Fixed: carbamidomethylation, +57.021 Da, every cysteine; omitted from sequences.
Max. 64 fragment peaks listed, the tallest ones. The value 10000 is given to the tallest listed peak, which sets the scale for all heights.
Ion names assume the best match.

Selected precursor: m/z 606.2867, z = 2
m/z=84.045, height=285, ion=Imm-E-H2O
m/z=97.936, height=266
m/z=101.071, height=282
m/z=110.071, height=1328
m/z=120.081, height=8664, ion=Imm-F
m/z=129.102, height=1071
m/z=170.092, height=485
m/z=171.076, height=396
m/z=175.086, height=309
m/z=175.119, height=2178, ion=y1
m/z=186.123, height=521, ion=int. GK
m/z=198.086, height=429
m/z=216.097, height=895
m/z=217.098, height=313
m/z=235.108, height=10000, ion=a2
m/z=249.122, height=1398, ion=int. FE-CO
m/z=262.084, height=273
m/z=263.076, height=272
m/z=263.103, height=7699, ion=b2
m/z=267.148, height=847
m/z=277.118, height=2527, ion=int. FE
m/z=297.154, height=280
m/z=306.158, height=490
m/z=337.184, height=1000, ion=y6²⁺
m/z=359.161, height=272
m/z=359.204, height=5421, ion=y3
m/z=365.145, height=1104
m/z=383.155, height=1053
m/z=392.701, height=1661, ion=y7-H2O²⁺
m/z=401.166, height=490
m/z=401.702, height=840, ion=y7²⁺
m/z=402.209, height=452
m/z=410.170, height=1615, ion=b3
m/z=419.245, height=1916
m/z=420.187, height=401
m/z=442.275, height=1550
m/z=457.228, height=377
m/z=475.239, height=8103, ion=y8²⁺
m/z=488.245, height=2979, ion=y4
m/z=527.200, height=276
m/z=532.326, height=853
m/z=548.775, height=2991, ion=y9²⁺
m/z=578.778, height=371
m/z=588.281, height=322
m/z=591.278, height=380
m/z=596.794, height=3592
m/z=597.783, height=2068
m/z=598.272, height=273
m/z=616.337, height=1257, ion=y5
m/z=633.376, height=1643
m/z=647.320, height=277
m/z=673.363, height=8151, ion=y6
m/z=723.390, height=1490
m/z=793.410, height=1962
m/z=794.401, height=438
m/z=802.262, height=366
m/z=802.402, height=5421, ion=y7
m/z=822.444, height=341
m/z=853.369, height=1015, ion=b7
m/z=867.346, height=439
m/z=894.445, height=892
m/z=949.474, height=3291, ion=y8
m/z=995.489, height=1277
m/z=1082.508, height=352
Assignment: DFFEGKEPSR [99%]
Theoretical neutral mass: 1210.5619 Da; Mass error: -2.5 ppm; Cleavages seen: 8 of 9; Species: Nematostella vectensis; Precursor neutral mass: 1210.559 Da
Probable co-eluting peptide: QSTTCTIIMR, charge 2, m/z 605.80; its peaks: b2 216.097, y2 306.158, y3 419.245, y4 532.326, y5 633.376, y6 793.410

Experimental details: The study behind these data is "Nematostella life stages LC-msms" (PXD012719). Organism: Nematostella vectensis. Digestion of the proteins employed trypsin. Spectra were recorded on Q Exactive using HCD fragmentation.